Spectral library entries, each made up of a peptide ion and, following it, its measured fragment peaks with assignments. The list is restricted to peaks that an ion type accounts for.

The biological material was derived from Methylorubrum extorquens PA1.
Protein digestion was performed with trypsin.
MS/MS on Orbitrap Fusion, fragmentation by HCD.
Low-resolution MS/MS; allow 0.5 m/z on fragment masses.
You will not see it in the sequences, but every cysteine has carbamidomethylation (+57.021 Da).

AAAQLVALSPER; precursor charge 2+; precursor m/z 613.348
115.14:31 <a2>
143.03:37 <b2>
157.17:20 <y1-H2O>
175.14:30 <y1>
342.14:24 <b4>
401.21:24 <y3>
488.24:74 <y4>
489.23:18 <y4 13C>
583.28:27 <y5-H2O>
601.19:36 <y5>
604.62:62 <parent-H2O++>
672.44:100 <y6>
673.39:40 <y6 13C>
771.38:83 <y7>
884.50:56 <y8>
885.60:20 <y8 13C>
Match probability: 0.99